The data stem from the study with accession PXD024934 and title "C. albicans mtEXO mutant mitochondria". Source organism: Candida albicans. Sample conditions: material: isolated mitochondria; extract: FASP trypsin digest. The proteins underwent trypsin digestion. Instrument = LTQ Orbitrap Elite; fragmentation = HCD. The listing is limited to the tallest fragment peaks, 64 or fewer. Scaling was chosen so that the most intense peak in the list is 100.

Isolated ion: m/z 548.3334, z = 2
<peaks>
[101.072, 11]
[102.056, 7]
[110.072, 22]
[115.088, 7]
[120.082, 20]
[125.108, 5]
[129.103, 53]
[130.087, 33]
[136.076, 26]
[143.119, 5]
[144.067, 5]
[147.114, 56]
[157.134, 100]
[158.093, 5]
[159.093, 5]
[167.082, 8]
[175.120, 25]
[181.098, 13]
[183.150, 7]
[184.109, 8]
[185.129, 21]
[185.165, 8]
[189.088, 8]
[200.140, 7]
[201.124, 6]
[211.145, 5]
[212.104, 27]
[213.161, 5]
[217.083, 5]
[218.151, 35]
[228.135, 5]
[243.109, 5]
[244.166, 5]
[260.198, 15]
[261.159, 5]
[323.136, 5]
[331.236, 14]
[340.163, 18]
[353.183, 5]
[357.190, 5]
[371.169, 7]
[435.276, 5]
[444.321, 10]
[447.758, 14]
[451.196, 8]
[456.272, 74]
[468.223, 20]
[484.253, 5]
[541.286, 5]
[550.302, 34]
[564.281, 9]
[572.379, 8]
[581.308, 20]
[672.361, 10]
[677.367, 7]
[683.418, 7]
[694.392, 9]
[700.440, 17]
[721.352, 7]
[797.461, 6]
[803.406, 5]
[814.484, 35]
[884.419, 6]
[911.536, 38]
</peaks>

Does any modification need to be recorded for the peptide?
No, there is none to report.

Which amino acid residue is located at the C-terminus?
K, lysine.

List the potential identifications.
- AIPNQQLLAK | 0.99

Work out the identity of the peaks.
101.072 -> Q immonium | 129.103 -> y1-18 | 130.087 -> y1-17 | 147.114 -> y1 | 157.134 -> a2 | 183.150 -> int(IP-28) | 184.109 -> int(PN-28) | 185.129 -> b2 | 200.140 -> y2-18 | 201.124 -> y2-17 | 211.145 -> int(IP) | 212.104 -> int(PN) | 218.151 -> y2 | 243.109 -> int(NQ) | 331.236 -> y3 | 340.163 -> int(PNQ) | 371.169 -> int(NQQ) | 444.321 -> y4 | 447.758 -> y8-17^2 | 456.272 -> y8^2 | 468.223 -> int(PNQQ) | 484.253 -> int(NQQL) | 572.379 -> y5 | 581.308 -> int(PNQQL) | 683.418 -> y6-17 | 694.392 -> int(PNQQLL) | 700.440 -> y6 | 797.461 -> y7-17 | 814.484 -> y7 | 911.536 -> y8

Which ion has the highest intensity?
m/z 157.134 = a2; the first 2 residues (AI), charge 1+, minus CO.

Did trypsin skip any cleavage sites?
Count: 0.

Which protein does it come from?
Multiprotein-bridging factor 1 (MBF1, Q5A940), residues 119 to 128.

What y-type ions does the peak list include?
y1, y2, y3, y4, y5, y6, y7 and y8.